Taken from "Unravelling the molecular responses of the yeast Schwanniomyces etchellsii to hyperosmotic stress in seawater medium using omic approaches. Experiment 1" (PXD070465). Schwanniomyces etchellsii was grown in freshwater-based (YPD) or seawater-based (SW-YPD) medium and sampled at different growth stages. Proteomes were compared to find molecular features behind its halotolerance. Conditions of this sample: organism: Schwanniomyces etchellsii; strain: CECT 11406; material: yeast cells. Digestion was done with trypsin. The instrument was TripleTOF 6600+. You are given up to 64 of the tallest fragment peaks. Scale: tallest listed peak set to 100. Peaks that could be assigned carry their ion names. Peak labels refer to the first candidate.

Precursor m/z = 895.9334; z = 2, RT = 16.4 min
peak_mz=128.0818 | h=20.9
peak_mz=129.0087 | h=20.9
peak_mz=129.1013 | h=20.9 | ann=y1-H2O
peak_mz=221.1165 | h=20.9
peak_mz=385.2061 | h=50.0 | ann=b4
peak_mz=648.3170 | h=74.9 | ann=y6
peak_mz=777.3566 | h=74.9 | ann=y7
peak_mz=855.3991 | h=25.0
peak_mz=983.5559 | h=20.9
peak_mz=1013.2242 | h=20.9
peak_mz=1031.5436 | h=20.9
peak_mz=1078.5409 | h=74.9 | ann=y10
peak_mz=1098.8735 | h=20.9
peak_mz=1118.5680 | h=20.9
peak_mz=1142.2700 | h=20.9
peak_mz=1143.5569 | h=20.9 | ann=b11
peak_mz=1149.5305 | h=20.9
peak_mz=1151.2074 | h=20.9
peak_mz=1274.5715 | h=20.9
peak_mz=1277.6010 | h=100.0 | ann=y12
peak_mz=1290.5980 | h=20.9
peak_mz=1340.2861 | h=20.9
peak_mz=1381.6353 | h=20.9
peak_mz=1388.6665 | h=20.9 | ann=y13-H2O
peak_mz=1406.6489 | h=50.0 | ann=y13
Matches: {"EAAIEQASTIEGANQMK": "good, 90%"}
Formula: C73H123N21O29S
Share of listed intensity explained: 59%
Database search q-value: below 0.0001
Observed mass: 1789.852 Da